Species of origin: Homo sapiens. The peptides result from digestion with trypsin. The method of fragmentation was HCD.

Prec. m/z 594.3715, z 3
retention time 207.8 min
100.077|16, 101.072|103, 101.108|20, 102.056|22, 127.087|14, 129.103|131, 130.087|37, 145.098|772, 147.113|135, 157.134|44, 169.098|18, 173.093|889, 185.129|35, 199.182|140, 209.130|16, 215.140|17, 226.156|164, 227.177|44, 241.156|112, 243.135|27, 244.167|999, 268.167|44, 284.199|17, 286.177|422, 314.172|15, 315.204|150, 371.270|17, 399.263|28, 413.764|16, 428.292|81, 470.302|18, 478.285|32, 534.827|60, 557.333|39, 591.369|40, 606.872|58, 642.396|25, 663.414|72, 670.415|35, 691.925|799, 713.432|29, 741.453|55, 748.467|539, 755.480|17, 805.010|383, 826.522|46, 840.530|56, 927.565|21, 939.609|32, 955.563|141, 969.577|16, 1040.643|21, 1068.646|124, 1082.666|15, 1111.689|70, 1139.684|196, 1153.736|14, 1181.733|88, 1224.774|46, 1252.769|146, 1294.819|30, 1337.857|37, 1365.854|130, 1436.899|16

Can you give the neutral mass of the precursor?
1780.093 Da, the result of (m/z minus 1.00728) times 3.

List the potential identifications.
TALLGLTRTLALELAPK
Assignment confidence: 99%

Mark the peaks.
* 101.11 = immonium K
* 102.06 = immonium E
* 129.10 = y1-H2O
* 130.09 = y1-NH3
* 145.10 = a2
* 147.11 = y1
* 157.13 = int(AL-CO)
* 169.10 = int(AP)
* 173.09 = b2
* 185.13 = int(AL)
* 199.18 = int(LL-CO)
* 215.14 = int(LT)
* 226.16 = y2-H2O
* 227.18 = int(LL)
* 243.14 = int(LE)
* 244.17 = y2
* 268.17 = b3-H2O
* 284.20 = int(LLG)
* 286.18 = b3
* 314.17 = int(ALE)
* 315.20 = y3
* 371.27 = a4
* 399.26 = b4
* 413.76 = b8++
* 428.29 = y4
* 557.33 = y5
* 606.87 = y11++
* 663.41 = y12++
* 670.42 = b7
* 691.93 = y13++
* 741.45 = y7
* 748.47 = y14++
* 805.01 = y15++
* 826.52 = b8
* 840.53 = y16++
* 927.57 = b9
* 1040.64 = b10
* 1111.69 = b11
* 1224.77 = b12

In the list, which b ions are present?
b2, b3, b4, b7, b8, b9, b10, b11 and b12.